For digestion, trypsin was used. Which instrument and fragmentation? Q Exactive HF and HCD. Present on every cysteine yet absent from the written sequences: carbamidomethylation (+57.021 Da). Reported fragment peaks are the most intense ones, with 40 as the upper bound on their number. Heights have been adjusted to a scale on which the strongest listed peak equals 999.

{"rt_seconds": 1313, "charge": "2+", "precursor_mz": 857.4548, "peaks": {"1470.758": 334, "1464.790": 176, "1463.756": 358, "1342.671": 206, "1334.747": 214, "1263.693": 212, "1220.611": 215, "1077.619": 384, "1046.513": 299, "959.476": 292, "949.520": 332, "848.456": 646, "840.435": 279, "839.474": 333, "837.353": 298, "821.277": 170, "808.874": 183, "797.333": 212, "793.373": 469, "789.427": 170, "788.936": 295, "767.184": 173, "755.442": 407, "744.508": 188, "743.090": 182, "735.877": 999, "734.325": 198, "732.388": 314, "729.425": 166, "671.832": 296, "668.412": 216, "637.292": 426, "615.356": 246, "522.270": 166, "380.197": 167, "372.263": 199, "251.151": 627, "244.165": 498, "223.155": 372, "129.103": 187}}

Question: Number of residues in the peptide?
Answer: It has 16 residues.

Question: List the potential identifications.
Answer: HLEAADKGHSPAQKPK [99%]

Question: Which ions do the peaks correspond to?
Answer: 129.103 y1-H2O | 223.155 a2 | 244.165 y2 | 251.151 b2 | 372.263 y3 | 380.197 b3 | 522.270 b5 | 637.292 b6 | 668.412 y6 | 671.832 b13 2+ | 732.388 y14 2+ | 735.877 b14 2+ | 755.442 y7 | 788.936 y15 2+ | 848.456 prec-H2O 2+ | 949.520 y9 | 959.476 b9 | 1046.513 b10 | 1077.619 y10 | 1263.693 y12 | 1334.747 y13 | 1342.671 b13 | 1463.756 y14 | 1470.758 b14

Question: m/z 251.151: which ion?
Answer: The signal at m/z 251.151 is annotated b2: the first 2 residues (HL), charge 1+.

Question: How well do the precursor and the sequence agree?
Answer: m/z (calc) = 857.4552; error = -0.4 ppm.

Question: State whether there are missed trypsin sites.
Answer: Yes: after K7 (1 in all).

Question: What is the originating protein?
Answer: Zinc finger protein 638 (ZNF638, Q14966), residues 596 to 611.